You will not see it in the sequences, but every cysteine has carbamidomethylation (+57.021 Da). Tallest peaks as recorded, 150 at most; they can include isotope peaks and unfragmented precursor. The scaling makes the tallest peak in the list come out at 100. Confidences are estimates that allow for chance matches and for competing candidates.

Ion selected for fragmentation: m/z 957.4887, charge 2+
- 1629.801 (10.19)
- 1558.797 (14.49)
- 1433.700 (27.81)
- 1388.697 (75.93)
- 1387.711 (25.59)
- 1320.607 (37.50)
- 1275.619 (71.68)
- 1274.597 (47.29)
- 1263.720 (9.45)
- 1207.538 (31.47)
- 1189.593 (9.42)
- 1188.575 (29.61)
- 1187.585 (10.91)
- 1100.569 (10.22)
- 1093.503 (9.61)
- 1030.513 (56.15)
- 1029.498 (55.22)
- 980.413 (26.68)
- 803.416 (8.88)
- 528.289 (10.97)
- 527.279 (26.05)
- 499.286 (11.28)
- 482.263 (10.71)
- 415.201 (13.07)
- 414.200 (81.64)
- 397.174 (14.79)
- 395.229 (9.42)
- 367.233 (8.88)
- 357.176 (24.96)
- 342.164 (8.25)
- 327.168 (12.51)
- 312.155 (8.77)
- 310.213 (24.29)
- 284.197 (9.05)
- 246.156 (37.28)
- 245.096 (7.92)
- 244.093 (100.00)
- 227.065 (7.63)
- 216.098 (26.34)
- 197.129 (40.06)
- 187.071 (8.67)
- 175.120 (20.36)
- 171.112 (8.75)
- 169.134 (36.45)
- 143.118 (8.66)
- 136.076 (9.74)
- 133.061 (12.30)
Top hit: DQLGIISSAPEVEELADK
Match confidence: 90%
Other candidates: -
Modifications: none
Formula: C82H136N20O32
Calculated mass: 1912.9630 Da
Error: -0.1 ppm
Share of listed intensity explained: 40%
Bond coverage: 8 of 17
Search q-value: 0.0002
Precursor neutral mass: 1912.963 Da
Fragment matches: 803.416 [y7], 1029.498 [y9], 1187.585 [y11], 1274.597 [y12], 1387.711 [y13], 244.093 [b2], 357.176 [b3], 414.200 [b4], 527.279 [b5], 227.065 [b2-NH3], 397.174 [b4-NH3], 216.098 [a2], 499.286 [a5], 284.197 [internal-LGI], 245.096 [b2 isotope], 415.201 [b4 isotope]

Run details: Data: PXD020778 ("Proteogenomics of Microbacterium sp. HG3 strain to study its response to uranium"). Sampled organism(s): Microbacterium sp. Experimental condition: strain: HG3. Digestion: trypsin. Note that the instrument was Q Exactive HF.